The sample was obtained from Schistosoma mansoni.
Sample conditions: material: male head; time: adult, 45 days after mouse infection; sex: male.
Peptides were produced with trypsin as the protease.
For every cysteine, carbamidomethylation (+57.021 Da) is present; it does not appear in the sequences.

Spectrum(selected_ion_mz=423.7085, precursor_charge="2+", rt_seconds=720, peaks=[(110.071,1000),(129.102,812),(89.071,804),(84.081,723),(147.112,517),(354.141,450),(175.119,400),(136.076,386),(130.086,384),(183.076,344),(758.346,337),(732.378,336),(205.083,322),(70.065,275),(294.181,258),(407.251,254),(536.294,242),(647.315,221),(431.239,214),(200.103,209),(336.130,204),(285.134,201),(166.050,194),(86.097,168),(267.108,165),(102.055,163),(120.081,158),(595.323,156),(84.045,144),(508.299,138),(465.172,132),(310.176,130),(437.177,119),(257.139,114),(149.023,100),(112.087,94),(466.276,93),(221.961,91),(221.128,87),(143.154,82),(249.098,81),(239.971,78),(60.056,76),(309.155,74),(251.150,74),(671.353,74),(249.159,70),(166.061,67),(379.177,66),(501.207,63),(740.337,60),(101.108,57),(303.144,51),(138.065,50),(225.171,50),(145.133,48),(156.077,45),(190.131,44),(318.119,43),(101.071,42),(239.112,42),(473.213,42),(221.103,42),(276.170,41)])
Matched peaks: 147.11 -> y1; 294.18 -> y2; 431.24 -> y3; 647.32 -> y5; 200.10 -> b2; 129.10 -> y1-H2O; 130.09 -> y1-NH3; 276.17 -> y2-H2O; 758.35 -> y6-NH3; 183.08 -> b2-NH3; 336.13 -> internal SEH-H2O; 354.14 -> internal SEH; 501.21 -> internal SEHF; 84.05 -> immonium E-H2O; 84.08 -> immonium K-NH3; 101.07 -> immonium Q; 101.11 -> immonium K; 102.06 -> immonium E; 110.07 -> immonium H; 120.08 -> immonium F
Candidate: AQSEHFK, probability 90%
Modified residues: none
Formula: C37H55N11O12
Monoisotopic mass: 845.4032 Da
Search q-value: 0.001
Protein match: Sh3 domain grb2-like protein B1 (Endophilin B1) (G4V6X1)
Position in protein: 229-235
Order not fixed by the main ion series: A1-Q2, S3-E4